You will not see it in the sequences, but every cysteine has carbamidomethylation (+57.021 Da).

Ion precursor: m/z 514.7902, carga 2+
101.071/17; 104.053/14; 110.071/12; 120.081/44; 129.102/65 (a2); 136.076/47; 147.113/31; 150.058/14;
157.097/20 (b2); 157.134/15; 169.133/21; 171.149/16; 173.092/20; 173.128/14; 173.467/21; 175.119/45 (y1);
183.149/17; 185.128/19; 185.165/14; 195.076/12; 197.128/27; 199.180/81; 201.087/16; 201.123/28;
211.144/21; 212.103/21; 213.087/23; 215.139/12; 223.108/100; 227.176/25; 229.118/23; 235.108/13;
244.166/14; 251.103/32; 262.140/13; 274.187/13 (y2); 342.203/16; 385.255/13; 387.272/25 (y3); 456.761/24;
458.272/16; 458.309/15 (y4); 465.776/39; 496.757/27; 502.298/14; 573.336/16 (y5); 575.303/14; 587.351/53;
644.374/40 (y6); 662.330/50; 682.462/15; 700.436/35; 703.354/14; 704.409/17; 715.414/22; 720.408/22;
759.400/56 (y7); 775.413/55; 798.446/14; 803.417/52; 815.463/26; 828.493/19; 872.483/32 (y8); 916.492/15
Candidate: GVIDADALVR (prob. 0.99)
PTMs: none
Formula: C44H77N13O15
Bonds covered: 8 of 9
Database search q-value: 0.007
Precursor neutral mass: 1027.566 Da

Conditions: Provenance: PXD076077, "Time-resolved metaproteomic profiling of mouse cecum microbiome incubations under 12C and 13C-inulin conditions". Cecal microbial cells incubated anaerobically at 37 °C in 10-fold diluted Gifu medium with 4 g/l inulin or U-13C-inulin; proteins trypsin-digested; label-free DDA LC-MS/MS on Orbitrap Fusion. Proteins were cut into peptides with trypsin. Recorded with HCD fragmentation (instrument: Orbitrap Fusion).